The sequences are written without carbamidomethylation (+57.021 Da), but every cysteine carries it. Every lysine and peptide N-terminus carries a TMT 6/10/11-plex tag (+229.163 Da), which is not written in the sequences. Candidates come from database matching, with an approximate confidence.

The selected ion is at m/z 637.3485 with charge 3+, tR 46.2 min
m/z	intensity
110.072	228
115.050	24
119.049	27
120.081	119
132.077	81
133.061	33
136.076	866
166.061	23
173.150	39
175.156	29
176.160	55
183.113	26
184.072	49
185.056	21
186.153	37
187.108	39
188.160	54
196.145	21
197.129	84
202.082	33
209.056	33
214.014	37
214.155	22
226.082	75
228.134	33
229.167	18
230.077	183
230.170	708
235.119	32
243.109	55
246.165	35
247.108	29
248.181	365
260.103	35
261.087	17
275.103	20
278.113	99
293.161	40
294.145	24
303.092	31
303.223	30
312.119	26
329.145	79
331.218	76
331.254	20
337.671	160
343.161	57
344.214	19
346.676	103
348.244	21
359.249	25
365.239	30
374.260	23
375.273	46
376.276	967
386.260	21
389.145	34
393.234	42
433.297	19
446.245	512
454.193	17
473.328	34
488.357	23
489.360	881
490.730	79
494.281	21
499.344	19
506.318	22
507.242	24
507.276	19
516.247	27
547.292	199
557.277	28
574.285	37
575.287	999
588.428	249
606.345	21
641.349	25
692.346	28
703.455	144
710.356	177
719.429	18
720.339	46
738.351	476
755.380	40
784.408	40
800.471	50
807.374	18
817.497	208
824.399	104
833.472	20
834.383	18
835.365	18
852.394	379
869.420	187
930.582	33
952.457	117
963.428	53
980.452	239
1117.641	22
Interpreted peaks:
  136.076 imm(Y)
  202.082 internal ND-CO
  228.134 internal IN
  230.077 internal ND
  230.170 intact tag
  243.109 internal NQ
  278.113 internal YN
  303.223 a1
  329.145 internal NDV
  331.218 b1
  343.161 internal IND
  359.249 y1-NH3
  376.276 y1
  446.245 b2
  489.360 y2
  547.292 a3
  557.277 b3-H2O
  575.287 b3
  588.428 y3
  703.455 y4
  710.356 a4
  720.339 b4-H2O
  738.351 b4
  800.471 y5-NH3
  817.497 y5
  824.399 a5
  834.383 b5-H2O
  835.365 b5-NH3
  852.394 b5
  930.582 y6
  952.457 a6
  963.428 b6-NH3
  980.452 b6
Putative peptide: TDEYNQINDVIK
Conf.: 99%
Competing matches: none
Modifications: only the fixed ones; Theoretical neutral mass: 1909.0199 Da; Precursor error: +2.0 ppm; Matched intensity: 72%; Protein match: PFC0270w protein (PFC0270w, Q689C6); Protein positions: 317-328; Observed mass: 1909.024 Da; Order not shown by the fragments: none

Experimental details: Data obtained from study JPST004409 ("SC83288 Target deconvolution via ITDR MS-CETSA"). Sample organism: Plasmodium falciparum. Sample details: run type: fraction series; material: live cells; treatment: SC83288 dose series and vehicle (DMSO); thermal challenge temperature: 37 °C; TMT channels: 10-point SC83288 concentration range and DMSO; fraction: 8. Digestion protease: trypsin. Spectra from Q Exactive, fragmentation method HCD.